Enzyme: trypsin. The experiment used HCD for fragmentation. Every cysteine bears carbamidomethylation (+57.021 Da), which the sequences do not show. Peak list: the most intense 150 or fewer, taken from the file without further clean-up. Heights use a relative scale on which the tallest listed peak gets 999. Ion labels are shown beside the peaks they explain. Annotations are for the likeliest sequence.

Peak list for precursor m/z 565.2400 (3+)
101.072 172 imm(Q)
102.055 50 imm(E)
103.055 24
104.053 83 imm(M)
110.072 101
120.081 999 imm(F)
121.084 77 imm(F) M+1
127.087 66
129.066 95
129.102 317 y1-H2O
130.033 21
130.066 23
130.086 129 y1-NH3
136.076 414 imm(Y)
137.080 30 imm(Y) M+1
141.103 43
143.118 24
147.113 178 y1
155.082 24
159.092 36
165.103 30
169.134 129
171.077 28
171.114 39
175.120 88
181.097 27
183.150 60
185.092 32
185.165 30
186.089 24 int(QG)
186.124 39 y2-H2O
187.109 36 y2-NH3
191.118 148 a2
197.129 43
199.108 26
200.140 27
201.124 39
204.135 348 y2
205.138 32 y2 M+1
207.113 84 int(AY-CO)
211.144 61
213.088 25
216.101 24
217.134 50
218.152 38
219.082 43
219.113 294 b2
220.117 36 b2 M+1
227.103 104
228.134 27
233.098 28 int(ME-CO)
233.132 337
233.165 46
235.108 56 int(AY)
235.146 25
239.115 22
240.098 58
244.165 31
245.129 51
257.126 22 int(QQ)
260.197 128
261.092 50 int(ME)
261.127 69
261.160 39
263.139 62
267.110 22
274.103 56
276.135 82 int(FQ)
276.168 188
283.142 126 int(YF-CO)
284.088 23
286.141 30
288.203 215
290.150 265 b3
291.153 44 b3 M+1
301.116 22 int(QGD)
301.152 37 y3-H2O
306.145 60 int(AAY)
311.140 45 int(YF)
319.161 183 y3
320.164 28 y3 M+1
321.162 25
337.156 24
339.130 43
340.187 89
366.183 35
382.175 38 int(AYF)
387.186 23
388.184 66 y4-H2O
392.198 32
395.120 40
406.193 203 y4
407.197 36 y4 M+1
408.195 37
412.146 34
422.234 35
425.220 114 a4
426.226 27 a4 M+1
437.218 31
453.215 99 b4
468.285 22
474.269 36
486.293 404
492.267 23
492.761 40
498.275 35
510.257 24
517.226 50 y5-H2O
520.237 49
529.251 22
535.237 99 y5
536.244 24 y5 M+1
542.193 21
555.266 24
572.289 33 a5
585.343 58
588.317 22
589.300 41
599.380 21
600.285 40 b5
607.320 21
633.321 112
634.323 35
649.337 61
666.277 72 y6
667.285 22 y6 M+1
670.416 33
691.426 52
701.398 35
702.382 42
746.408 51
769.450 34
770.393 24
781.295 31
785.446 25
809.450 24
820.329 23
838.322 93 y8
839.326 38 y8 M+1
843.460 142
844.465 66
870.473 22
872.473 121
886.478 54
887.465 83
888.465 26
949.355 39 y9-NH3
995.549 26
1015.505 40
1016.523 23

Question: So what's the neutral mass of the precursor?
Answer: 1692.698 Da, found by subtracting 1.00728 from the m/z and multiplying the difference by 3.

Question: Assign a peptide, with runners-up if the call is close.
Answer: FAAYFQQGDMESN[Deamidated]GK
Confidence: 0.90

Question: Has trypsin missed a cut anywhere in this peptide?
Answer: None present.

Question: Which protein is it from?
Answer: Glucose-6-phosphate isomerase (GPI, P06744), residues 348 to 362.

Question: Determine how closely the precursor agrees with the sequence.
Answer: Calculation gives m/z 565.2436, hence an error of -6.4 ppm.